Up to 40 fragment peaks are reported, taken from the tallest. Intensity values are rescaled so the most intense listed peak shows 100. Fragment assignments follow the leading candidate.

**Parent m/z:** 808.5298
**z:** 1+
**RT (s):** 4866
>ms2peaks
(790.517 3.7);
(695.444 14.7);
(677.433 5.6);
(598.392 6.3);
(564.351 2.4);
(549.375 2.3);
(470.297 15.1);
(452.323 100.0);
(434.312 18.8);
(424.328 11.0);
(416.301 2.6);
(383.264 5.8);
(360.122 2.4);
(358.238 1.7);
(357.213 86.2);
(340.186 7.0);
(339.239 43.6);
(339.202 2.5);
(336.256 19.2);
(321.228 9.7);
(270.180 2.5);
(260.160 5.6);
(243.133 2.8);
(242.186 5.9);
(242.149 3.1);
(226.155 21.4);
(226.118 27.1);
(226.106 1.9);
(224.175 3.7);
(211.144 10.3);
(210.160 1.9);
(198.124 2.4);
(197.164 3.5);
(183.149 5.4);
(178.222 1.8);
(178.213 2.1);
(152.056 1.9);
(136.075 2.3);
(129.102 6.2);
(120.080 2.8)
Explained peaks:
* 260.160 = y2
* 357.213 = y3
* 470.297 = y4
* 598.392 = y5
* 695.444 = y6
* 211.144 = b2
* 339.239 = b3
* 452.323 = b4
* 549.375 = b5
* 677.433 = b6
* 242.149 = y2-H2O
* 339.202 = y3-H2O
* 434.312 = b4-H2O
* 183.149 = a2
* 424.328 = a4
* 790.517 = p-H2O
* 198.124 = int. PQ-CO
* 226.118 = int. PQ
* 226.155 = int. PK
* 242.186 = int. KL
* 564.351 = int. PKLPQ
Interpretation: IPKLPQL
Reliability: 80%
Other contenders: KLPLPQL (confidence 5%)
Precursor neutral mass: 807.523 Da

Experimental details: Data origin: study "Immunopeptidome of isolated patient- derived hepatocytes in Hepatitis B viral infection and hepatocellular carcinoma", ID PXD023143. Taxonomy: Homo sapiens. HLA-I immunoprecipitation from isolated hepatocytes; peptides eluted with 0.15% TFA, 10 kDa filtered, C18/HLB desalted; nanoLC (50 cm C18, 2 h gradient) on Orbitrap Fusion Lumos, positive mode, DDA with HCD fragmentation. Sample conditions: extract: HLA-I bound peptides (immunoprecipitation). No protease was used to prepare these peptides. Instrument: Orbitrap Fusion Lumos, HCD.